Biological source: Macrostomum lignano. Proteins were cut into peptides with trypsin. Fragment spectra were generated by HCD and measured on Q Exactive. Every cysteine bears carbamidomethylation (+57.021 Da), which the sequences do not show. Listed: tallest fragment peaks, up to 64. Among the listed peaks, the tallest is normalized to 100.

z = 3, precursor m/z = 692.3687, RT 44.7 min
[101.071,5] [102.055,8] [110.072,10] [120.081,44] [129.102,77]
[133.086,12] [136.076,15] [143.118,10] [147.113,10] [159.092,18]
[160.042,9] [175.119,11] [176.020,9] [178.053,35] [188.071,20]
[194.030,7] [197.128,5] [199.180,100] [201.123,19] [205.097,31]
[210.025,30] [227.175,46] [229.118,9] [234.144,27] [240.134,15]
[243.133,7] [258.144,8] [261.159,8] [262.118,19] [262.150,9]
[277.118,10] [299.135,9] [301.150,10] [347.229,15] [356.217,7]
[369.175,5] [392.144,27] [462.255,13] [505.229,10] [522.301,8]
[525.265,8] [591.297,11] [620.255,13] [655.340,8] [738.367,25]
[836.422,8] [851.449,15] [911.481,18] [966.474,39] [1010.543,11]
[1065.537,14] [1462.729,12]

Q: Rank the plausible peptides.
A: ILEEKPSNVVDIFEDISK
ID confidence: near certain, 99%
Alternative assignments: none close

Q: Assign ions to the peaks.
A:
147.11,y1+ +K
234.14,y2+ +S
347.23,y3+ +I
462.26,y4+ +D
591.30,y5+ +E
738.37,y6+ +F
851.45,y7+ +I
966.47,y8+ +D
1065.54,y9+ +V
1462.73,y13+
227.18,b2+ +IL
356.22,b3+ +E
911.48,b8+
1010.54,b9+ +V
129.10,y1-H2O+
199.18,a2+
201.12,int(IS)
229.12,int(DI)
240.13,int(EK-H2O)
243.13,int(LE)
258.14,int(EK)
261.16,int(IF)
277.12,int(FE)
299.14,int(PSN)
301.15,int(SNV)
392.14,int(FED)
505.23,int(DIFE)
102.06,immonium E
120.08,immonium F

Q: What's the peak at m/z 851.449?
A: Ion y7+ is the peak at m/z 851.449: the last 7 residues (IFEDISK), charge 1+.

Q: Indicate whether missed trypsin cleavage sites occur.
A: Zero.